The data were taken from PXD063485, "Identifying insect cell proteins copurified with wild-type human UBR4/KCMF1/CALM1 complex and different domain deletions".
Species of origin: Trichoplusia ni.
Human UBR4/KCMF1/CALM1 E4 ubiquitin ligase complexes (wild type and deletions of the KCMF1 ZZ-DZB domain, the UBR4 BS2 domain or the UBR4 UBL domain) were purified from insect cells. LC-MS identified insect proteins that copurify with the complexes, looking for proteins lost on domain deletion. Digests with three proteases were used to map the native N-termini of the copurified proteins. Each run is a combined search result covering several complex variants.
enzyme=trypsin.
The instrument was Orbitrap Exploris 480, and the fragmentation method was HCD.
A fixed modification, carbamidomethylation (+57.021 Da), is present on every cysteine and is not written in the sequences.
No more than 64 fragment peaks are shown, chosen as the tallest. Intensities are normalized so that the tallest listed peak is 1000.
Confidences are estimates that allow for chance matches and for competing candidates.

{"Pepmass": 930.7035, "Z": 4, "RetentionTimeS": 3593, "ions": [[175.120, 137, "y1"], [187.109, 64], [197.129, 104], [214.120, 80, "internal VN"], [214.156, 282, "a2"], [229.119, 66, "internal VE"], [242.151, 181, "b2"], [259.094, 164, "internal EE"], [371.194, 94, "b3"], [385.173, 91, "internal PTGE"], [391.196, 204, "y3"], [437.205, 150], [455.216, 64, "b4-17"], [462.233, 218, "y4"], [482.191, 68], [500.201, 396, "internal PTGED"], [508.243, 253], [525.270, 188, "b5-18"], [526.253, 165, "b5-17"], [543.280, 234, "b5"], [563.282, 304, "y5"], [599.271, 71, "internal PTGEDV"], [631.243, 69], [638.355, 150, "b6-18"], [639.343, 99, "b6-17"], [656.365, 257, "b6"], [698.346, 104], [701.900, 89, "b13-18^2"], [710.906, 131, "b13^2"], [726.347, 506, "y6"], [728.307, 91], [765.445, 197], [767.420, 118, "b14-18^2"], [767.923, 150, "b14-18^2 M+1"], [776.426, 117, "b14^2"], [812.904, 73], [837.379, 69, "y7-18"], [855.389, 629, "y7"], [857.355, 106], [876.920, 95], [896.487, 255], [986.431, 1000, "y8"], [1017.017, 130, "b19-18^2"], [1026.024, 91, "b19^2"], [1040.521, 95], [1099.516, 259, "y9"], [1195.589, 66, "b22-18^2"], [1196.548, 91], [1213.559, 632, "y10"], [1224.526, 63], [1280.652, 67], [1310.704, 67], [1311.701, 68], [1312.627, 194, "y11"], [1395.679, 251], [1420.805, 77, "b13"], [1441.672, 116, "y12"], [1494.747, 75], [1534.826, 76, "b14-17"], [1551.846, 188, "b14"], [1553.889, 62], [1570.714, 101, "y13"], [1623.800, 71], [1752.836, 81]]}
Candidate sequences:
- QIETALPPRPAFVMPTGEDVEEVNLMEYTASER | 99%
Mods: none
Elemental formula: C162H255N41O55S2
Monoisotopic mass: 3718.7859 Da
Precursor mass error: -0.3 ppm
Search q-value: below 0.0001
Measured neutral mass: 3718.785 Da